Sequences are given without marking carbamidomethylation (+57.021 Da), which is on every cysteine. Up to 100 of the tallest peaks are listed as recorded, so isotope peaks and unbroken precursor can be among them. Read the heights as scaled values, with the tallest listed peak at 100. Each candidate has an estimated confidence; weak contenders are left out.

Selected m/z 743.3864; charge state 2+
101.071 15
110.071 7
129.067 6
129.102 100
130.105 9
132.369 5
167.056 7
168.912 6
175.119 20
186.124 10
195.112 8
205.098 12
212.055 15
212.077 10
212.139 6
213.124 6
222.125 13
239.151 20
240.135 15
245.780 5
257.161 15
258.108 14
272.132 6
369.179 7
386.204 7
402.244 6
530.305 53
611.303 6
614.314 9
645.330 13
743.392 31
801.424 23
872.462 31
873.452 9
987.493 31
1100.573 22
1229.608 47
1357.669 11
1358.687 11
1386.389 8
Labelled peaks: 530.305 y5, 1229.608 y12, 987.493 y10, 872.462 y9, 743.392 prec^2, 801.424 y8, 1100.573 y11, 239.151 b2-H2O, 175.119 y1, 101.071 immonium Q, 257.161 b2, 240.135 b2-NH3, 258.108 internal QE, 645.330 y6, 1357.669 y13, 614.314 b5, 386.204 b3, 369.179 b3-NH3, 272.132 y2-NH3, 129.067 internal AG, 402.244 y3
Likeliest peptide: KQEIDAGVDGALNR, very strong, 99%
Mods: none
Elemental formula: C61H104N20O23
Monoisotopic mass: 1484.7583 Da
Precursor mass error: -0.0 ppm
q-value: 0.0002
From protein: Ysc84 actin-binding domain-containing protein (H16_A0495, Q0KEC6)
Location: 40-53
Species: Cupriavidus necator
Residues the ladder does not order: G7-V8, G10-A11, L12-N13

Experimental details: In terms of species, the sample is from Cupriavidus necator H16. The protease here was trypsin. The mass spectrometer used for acquisition was Q Exactive HF. These are deconvoluted peaks, so an ion of higher charge, the precursor included, can appear at its 1+ m/z.